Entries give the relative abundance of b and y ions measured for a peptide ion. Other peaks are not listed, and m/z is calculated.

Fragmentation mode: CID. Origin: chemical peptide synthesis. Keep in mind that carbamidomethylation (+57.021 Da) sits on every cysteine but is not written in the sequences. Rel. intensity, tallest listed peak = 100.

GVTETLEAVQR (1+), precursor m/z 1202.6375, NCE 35
402.246	3	y3+
473.283	76	y4+
488.235	3	b5+
601.319	4	b6+
602.326	5	y5+
715.410	11	y6+
730.362	5	b7+
801.399	20	b8+
816.457	100	y7+
900.467	10	b9+
945.500	10	y8+
1028.526	4	b10+
1046.548	7	y9+
1145.616	2	y10+

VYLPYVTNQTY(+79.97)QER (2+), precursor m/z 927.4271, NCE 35
376.223	2	b3+
432.220	3	y3+
636.339	4	b5+
675.250	4	y4+
691.293	2	y10++
735.408	11	b6+
739.819	100	y11++
776.297	7	y5+
796.361	64	y12++
836.455	3	b7+
904.356	3	y6+
950.498	2	b8+
1018.399	11	y7+
1078.557	3	b9+
1119.447	27	y8+
1179.604	2	b10+
1218.515	10	y9+
1381.578	2	y10+
1422.634	2	b11+
1478.631	18	y11+
1679.735	1	b13+

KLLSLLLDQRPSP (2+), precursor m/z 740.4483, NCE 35
242.186	2	b2+
300.155	4	y3+
355.270	6	b3+
442.302	4	b4+
456.257	9	y4+
512.824	1	b9++
555.386	16	b5+
563.317	1	y10++
584.315	100	y5+
590.874	6	b10++
619.859	2	y11++
639.401	5	b11++
668.471	26	b6+
676.401	3	y12++
682.917	24	b12++
699.342	38	y6+
781.555	20	b7+
812.426	47	y7+
896.582	76	b8+
925.510	49	y8+
1024.640	6	b9+
1038.594	15	y9+
1125.626	27	y10+
1180.741	16	b10+
1238.710	22	y11+
1351.794	9	y12+

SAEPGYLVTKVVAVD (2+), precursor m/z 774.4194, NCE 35
233.113	1	y2+
288.119	2	b3+
304.150	3	y3+
403.219	2	y4+
442.193	1	b5+
573.314	2	b11++
605.257	10	b6+
622.848	6	b12++
630.382	20	y6+
658.366	37	b13++
695.385	5	y13++
707.901	100	b14++
718.341	9	b7+
730.903	2	y14++
731.430	7	y7+
817.409	8	b8+
830.498	6	y8+
918.457	4	b9+
943.582	6	y9+
1046.552	2	b10+
1145.620	8	b11+
1244.688	18	b12+
1260.720	6	y12+
1315.726	11	b13+

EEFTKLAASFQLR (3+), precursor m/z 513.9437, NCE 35
175.119	8	y1+
282.169	31	y4++
288.203	38	y2+
325.685	62	y5++
361.203	46	y6++
396.722	8	y7++
416.262	100	y3+
453.264	8	y8++
489.251	23	b9++
563.330	100	y4+
567.835	31	y10++
641.369	85	y11++
650.362	100	y5+
721.399	62	y6+
792.436	15	y7+